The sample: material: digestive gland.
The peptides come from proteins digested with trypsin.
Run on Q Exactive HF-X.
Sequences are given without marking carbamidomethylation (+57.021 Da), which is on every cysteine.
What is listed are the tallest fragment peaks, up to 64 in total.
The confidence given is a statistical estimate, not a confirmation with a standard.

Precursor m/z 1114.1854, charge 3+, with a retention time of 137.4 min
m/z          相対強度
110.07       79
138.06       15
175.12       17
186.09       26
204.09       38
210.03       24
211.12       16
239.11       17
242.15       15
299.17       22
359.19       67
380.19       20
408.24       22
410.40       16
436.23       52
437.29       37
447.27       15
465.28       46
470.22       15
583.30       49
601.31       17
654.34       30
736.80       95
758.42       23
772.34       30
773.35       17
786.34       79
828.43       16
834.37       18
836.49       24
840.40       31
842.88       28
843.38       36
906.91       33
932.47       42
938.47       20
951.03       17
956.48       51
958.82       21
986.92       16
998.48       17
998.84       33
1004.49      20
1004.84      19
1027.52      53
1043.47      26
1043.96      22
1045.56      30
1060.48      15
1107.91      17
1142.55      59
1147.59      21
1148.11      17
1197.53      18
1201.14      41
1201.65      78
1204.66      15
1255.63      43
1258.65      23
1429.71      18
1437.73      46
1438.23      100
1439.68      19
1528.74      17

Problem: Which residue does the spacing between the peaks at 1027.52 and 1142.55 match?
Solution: Subtraction gives 115.03, which matches the residue mass of aspartate (D) (115.03).

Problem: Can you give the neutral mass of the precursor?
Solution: 3339.534 Da = 3 × (m/z − 1.00728).

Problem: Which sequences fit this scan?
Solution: NALHFAADYGHCDVIQCLLDAGANINQPDK
Estimated confidence: secure, 99%

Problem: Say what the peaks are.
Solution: {"736.80": "b13++", "786.34": "b14++", "110.07": "imm(H)", "359.19": "y3", "1142.55": "y11", "1027.52": "y10", "436.23": "b4", "956.48": "y9", "583.30": "b5", "1255.63": "y12", "843.38": "b15++ isotope", "906.91": "b16++", "840.40": "b8", "654.34": "b6", "842.88": "b15++", "1043.47": "b18++", "186.09": "b2", "299.17": "b3", "408.24": "a4", "938.47": "y9-H2O", "1197.53": "b11", "834.37": "b15-NH3++", "1528.74": "y14", "986.92": "b17++", "828.43": "y7", "470.22": "y4-NH3", "1060.48": "b10", "242.15": "IQ internal"}

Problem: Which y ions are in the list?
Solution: y3, y7, y9, y10, y11, y12 and y14.